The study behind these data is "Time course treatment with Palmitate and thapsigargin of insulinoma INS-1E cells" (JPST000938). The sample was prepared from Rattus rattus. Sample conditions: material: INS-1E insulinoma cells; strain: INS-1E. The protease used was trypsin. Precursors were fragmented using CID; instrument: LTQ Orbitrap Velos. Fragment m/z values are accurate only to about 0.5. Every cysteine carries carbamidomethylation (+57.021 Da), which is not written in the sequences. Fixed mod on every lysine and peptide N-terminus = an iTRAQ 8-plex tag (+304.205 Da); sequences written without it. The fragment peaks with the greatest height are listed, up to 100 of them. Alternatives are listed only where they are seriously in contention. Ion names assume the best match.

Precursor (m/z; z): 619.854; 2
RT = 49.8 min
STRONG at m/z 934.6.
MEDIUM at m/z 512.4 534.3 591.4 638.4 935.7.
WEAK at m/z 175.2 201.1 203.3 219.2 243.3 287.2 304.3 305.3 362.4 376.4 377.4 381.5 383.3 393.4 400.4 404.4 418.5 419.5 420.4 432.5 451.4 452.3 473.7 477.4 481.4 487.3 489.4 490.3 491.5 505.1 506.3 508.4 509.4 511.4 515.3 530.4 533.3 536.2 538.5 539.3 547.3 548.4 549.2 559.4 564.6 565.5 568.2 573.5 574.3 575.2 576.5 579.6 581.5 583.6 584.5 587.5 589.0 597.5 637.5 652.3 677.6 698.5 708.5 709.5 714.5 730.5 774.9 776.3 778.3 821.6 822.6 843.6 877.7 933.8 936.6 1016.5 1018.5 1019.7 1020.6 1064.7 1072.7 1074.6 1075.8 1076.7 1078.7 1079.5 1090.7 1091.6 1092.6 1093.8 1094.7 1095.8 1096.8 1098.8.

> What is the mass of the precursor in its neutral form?
1237.693 Da, i.e. (m/z − 1.00728) × 2.

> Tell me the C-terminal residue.
R (arginine).

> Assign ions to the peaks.
m/z 175.2: y1
m/z 304.3: y2
m/z 530.4: y4
m/z 730.5: y6
m/z 877.7: y7
m/z 362.4: b1
m/z 509.4: b2
m/z 638.4: b3
m/z 709.5: b4
m/z 822.6: b5
m/z 1064.7: b7
m/z 287.2: y2-NH3
m/z 400.4: y3-NH3
m/z 512.4: y4-H2O
m/z 584.5: y5-NH3
m/z 481.4: a2

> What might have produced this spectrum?
GFEALIER
Est. probability: 99%
Alternative assignments: none

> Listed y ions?
y1, y2, y4, y6 and y7.

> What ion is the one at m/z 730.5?
The annotation at m/z 730.5 is y6, which stands for the last 6 residues (EALIER), charge 1+.

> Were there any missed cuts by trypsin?
The peptide contains none.

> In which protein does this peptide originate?
Myotubularin-related protein 9 (Mtmr9, A6K6G4, Rattus norvegicus), residues 360 to 367.